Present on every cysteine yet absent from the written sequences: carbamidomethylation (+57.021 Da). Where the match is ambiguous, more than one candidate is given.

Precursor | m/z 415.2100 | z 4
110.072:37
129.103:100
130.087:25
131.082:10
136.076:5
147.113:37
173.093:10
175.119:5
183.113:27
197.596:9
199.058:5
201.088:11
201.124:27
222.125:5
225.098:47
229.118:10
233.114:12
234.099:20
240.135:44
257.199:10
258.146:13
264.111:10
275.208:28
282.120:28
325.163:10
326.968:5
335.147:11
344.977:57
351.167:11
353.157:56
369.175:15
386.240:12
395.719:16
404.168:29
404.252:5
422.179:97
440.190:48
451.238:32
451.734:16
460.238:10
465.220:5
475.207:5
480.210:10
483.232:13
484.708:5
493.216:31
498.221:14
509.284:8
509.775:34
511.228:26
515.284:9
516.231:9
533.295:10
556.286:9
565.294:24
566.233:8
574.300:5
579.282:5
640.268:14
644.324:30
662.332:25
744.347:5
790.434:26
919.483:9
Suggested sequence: HSGASAEVQ[+0.9840]KEEEKK (0.50); HSGASAEVQKEEEKK via the M+1 peak (0.40)
The extra dalton could be deamidation or an isotope peak.
Protein's organism: Homo sapiens
Interpreted peaks (top candidate):
  110.072 H immonium
  129.103 y1-H2O
  130.087 y1-NH3
  147.113 y1
  173.093 int AE-CO
  201.088 int AE
  201.124 int EV-CO
  225.098 b2
  229.118 int EV
  257.199 y2-H2O
  258.146 y4-H2O++
  264.111 b3-H2O
  275.208 y2
  282.120 b3
  325.163 a4
  335.147 b4-H2O
  353.157 b4
  386.240 y3-H2O
  395.719 y6++
  404.252 y3
  422.179 b5-H2O
  440.190 b5
  451.238 y7-H2O++
  460.238 y7++
  483.232 a6
  493.216 b6-H2O
  509.775 y8++
  511.228 b6
  515.284 y4-H2O
  516.231 int Q[+0.9840]KEE
  533.295 y4
  565.294 y9-H2O++
  574.300 y9++
  640.268 b7
  644.324 y5-H2O
  662.332 y5
  790.434 y6
  919.483 y7

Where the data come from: The origin of the sample is Homo sapiens. Digested with trypsin. These are HCD spectra.